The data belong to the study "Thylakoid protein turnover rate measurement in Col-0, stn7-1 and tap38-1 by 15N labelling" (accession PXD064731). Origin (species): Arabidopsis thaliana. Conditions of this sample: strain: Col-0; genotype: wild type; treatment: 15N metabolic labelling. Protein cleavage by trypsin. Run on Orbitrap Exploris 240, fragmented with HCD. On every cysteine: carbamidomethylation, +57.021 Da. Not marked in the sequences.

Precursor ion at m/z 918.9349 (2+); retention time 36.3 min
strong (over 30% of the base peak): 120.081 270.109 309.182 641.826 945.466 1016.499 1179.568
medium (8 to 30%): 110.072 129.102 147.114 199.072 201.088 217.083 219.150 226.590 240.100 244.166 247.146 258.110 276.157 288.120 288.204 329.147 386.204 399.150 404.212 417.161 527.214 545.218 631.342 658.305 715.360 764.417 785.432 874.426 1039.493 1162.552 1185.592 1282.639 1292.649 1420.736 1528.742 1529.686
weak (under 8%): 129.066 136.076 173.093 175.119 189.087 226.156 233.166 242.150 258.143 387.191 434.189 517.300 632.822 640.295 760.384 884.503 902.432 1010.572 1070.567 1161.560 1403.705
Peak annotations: 129.102 -> y1-H2O; 136.076 -> imm. Y; 147.114 -> y1; 173.093 -> internal-TA; 189.087 -> a2; 199.072 -> b2-H2O; 201.088 -> internal-AE; 217.083 -> b2; 240.100 -> internal-EQ-H2O; 242.150 -> internal-QI; 258.110 -> internal-EQ; 258.143 -> y2-H2O; 270.109 -> b3-H2O; 276.157 -> y2; 288.120 -> b3; 329.147 -> internal-AEQ; 386.204 -> y3-H2O; 387.191 -> y3-NH3; 399.150 -> b4-H2O; 404.212 -> y3; 417.161 -> b4; 517.300 -> y4; 527.214 -> b5-H2O; 545.218 -> b5; 631.342 -> y5; 640.295 -> b6-H2O; 658.305 -> b6; 760.384 -> y6; 874.426 -> y7; 945.466 -> y8; 1016.499 -> y9; 1161.560 -> y10-H2O; 1162.552 -> y10-NH3; 1179.568 -> y10; 1292.649 -> y11; 1403.705 -> y12-NH3
Proposed sequence: DTAEQIYAANENLQEK (99%)
Mods: none
Chemical formula: C77H121N21O31
Precursor mass error: +0.8 ppm
Matched intensity: 51%
Bond coverage: 14 of 15
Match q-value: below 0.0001
Neutral mass: 1835.855 Da
Order not shown by the fragments: D1-T2